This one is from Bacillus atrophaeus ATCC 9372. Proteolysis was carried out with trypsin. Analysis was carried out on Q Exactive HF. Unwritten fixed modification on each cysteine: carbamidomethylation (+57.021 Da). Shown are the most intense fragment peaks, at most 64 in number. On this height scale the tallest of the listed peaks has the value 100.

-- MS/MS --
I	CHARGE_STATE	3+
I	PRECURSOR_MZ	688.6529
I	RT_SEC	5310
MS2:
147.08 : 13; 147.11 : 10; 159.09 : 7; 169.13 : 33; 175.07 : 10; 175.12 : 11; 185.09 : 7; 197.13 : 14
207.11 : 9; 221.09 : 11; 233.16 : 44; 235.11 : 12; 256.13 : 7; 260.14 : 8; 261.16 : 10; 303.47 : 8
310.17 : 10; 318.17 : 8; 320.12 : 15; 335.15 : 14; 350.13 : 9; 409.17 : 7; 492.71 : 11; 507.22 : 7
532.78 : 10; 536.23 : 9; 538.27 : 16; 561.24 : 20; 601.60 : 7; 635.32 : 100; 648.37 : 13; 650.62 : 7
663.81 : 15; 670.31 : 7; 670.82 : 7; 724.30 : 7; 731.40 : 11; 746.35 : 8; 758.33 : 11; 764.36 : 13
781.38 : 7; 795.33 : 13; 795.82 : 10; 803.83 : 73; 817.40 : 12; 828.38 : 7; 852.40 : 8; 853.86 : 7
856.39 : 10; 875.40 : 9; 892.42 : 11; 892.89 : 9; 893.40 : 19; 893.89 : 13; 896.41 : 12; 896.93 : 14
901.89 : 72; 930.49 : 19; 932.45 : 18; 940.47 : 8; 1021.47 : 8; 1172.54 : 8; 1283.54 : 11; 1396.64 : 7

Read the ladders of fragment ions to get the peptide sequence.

The precursor at m/z 688.6529, charge 3+, has a neutral mass of 2062.937 Da.

y series (read from the C-terminus; start 19.018, water plus a proton):
y1 147.11: +128.09 = K
y2 310.17: +163.06 = Y
y4 538.27: +228.10 = a gap (could be D + L/I, or E + V, or M + P, or N + N, in either order)
y5 635.32: +97.05 = P
y6 764.36: +129.04 = E
y7 892.42: +128.06 = Q
y8 1021.47: +129.05 = E
y 1396.64: +375.17 = a gap, left open
Between the last y ion and the whole peptide (MH+): 667.30 = a gap, left open

b series, N-terminal end first, starting from the mass of a proton (1.007):
b2 175.07: +174.06 = perhaps S + S
b4 409.17: +234.10 = a gap (could be A + Y, or F + S, or H + P, in either order)
b 781.38: +372.21 = a gap, left open
b 896.41: +115.03 = D
b 1172.54: +276.13 = a gap (could be E + F, or L/I + Y, in either order)

From b 409.17, y 1396.64 and the neutral mass: 259.14 = a gap (could be K + M, in either order)
From b 781.38, y 1396.64 and the neutral mass: 113.07 = L/I
From b 896.41, y 1021.47 and the neutral mass: 147.07 = F

The steps fix (174.06 Da)(234.10 Da)(259.14 Da)LDFEQEP(228.10 Da)YK, where a mass stands for residues that they leave open. L stands for leucine or isoleucine, which have the same mass.

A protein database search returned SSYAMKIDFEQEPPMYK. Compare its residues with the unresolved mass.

174.06 = SS (calculated 174.064)
234.10 = YA (calculated 234.100)
259.14 = MK (calculated 259.135)
228.10 = PM (calculated 228.093)
Peptide mass: 2062.938 Da (calculated).

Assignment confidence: confident
Ions assigned:
147.08,a(2)
147.11,y(1)
175.07,b(2)
310.17,y(2)
318.17,y(5)++
320.12,b(3)-H2O
409.17,b(4)
538.27,y(4)
635.32,y(5)
746.35,y(6)-H2O
764.36,y(6)
781.38,b(7)
828.38,y(13)++
875.40,y(7)-NH3
892.42,y(7)
896.41,b(8)
1021.47,y(8)
1172.54,b(10)
1283.54,y(10)
1396.64,y(11)